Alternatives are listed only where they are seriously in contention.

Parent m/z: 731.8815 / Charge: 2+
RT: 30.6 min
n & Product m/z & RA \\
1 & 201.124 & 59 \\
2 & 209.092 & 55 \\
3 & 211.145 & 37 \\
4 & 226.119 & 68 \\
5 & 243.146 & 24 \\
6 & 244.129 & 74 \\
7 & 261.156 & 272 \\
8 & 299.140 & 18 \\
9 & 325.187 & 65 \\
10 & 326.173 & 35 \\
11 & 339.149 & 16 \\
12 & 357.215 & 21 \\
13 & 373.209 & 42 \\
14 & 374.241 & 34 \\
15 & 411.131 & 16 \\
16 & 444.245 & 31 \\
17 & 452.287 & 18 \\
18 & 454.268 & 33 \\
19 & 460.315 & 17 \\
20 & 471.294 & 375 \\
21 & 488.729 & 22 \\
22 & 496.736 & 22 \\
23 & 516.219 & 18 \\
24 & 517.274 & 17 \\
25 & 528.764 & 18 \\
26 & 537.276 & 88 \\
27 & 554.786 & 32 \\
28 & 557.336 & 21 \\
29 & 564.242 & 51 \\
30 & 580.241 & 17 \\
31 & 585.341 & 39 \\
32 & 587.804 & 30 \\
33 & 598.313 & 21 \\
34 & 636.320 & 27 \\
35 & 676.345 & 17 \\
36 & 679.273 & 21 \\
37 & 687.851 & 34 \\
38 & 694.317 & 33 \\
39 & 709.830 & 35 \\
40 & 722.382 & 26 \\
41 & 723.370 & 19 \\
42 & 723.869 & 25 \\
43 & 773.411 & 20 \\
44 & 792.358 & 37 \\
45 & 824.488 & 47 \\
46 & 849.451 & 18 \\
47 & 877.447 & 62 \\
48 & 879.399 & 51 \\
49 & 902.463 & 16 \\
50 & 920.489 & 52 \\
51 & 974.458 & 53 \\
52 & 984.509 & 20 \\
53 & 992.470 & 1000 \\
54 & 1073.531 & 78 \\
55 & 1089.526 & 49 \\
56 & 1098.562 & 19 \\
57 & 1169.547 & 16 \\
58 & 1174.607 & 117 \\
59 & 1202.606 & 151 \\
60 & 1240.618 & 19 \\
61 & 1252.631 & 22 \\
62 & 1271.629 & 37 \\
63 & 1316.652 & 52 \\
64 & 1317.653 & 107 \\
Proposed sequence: LSIDRYEDPLNK, firm, 99%
Chemical formula: C64H103N17O22; Calculated monoisotopic mass: 1461.7464 Da; Mass error: +1.4 ppm; Intensity explained: 67%; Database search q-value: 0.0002; Source protein: Malic enzyme (LOC113518815, A0A6J1WUN0); Location: 135-146
Assignments:
b2: 201.124
int(PL): 211.145
y2-H2O: 243.146
y2-NH3: 244.129
y2: 261.156
int(PLN): 325.187
int(DPL): 326.173
y3-NH3: 357.215
y3: 374.241
y4-NH3: 454.268
y4: 471.294
b8^2: 496.736
int(DRYE): 564.242
b5: 585.341
prec-NH3^2: 723.370
prec-NH3^2 isotope: 723.869
a7: 849.451
b7: 877.447
b8-H2O: 974.458
b8: 992.470
b9: 1089.526
a10: 1174.607
b10: 1202.606
b11: 1316.652

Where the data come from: The origin of the sample is Galleria mellonella. Saliva diluted in Tris-Cl/NaCl/DTT/glycerol buffer; tryptic peptides separated on Easy-nLC 1000 with PepMap C18 (15 cm), 60 min gradient; Q Exactive HF, data-dependent top-15 HCD, positive mode; Sequest/Proteome Discoverer search. Sample details: material: saliva; time: larva; medium: beeswax. Digested with trypsin. Instrument | Q Exactive HF.